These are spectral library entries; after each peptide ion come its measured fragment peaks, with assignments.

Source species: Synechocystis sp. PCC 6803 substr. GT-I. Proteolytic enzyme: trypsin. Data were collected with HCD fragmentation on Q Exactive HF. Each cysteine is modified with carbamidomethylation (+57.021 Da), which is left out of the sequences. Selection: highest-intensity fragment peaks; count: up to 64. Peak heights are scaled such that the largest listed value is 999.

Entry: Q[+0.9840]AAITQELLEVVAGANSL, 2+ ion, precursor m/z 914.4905
- 129.066  188 <int(AG)>
- 155.082  151
- 157.133  156
- 174.088  207 <int(NS-CO)>
- 175.119  150
- 201.087  233 <b2>
- 202.082  706 <int(NS)>
- 210.026  249
- 219.134  224 <y2>
- 226.119  178
- 243.109  177 <int(GAN)>
- 243.134  154 <int(EL)>
- 272.125  999 <b3>
- 275.139  481
- 303.134  599
- 304.214  677
- 314.146  225 <int(AGAN)>
- 315.167  278 <y3-H2O>
- 316.150  501 <y3-NH3>
- 330.142  248 <int(GANS)>
- 333.177  217 <y3>
- 339.202  215
- 357.213  187 <a4>
- 359.156  201 <int(TQE)>
- 367.198  145 <b4-H2O>
- 371.190  156 <int(QEL)>
- 385.208  167 <b4>
- 401.178  532
- 428.288  146
- 443.223  220 <y5-H2O>
- 444.208  260 <y5-NH3>
- 468.246  235 <b5-H2O>
- 472.245  155
- 514.261  222 <y6-H2O>
- 515.247  559 <y6-NH3>
- 522.305  543
- 532.274  744 <y6>
- 549.795  169
- 559.239  142
- 585.326  214
- 596.304  169 <b6-H2O>
- 599.318  144
- 614.315  455 <b6>
- 631.339  215 <y7>
- 715.368  160 <a7>
- 725.349  513 <b7-H2O>
- 730.407  144 <y8>
- 743.356  276 <b7>
- 795.429  167
- 811.622  160
- 813.427  168
- 815.062  140
- 838.430  244 <b8-H2O>
- 856.440  658 <b8>
- 859.812  156
- 951.517  178 <b9-H2O>
- 969.533  160 <b9>
- 981.949  146
- 985.482  160
- 1080.558  159 <b10-H2O>
- 1098.572  956 <b10>
- 1197.637  467 <b11>
- 1282.705  266
- 1884.427  145
Conf.: secure